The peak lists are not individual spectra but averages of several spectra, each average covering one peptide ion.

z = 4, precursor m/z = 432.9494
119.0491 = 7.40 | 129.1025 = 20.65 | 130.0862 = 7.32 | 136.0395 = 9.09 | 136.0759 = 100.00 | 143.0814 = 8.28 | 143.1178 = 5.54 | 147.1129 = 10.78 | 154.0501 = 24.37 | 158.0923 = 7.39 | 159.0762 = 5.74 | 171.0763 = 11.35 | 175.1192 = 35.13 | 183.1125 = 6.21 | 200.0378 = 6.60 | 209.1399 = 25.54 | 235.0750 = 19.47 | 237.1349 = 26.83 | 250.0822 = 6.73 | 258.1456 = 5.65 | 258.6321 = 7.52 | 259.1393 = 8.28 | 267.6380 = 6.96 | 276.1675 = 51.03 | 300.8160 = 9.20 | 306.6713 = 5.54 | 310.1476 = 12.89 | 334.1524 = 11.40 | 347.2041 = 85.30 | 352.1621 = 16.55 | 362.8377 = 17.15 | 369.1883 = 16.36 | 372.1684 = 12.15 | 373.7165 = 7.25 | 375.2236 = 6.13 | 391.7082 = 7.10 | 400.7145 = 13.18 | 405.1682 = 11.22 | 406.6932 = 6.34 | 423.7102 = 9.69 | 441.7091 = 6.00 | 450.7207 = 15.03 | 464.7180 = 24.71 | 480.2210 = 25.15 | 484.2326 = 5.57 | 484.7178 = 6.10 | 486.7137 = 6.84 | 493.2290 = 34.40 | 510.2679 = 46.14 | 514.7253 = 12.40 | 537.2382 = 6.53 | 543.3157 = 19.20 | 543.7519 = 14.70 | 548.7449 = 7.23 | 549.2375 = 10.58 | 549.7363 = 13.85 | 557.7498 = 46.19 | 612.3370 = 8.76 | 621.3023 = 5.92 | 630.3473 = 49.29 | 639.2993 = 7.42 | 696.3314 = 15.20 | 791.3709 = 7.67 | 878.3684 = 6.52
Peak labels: 136.0759 [imm(Y)] | 347.2041 [y3] | 276.1675 [y2] | 510.2679 [y4] | 175.1192 [y1] | 237.1349 [b2] | 209.1399 [a2] | 480.2210 [b4] | 352.1621 [b3] | 696.3314 [y6] | 334.1524 [b3-H2O] | 259.1393 [y2-NH3] | 158.0923 [y1-NH3] | 621.3023 [y5-H2O]
Putative peptide: HVDQVM[Carbamidomethyl]EHGEYATR
Confidence: favoured
Also possible: HVDQVMEH[Carbamidomethyl]GEYATR - outside chance; HVDQVME[Carbamidomethyl]HGEYATR - outside chance
Same sequence; the site is what is uncertain.

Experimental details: Material from Escherichia coli was analysed. The technique used to fragment the peptides was HCD.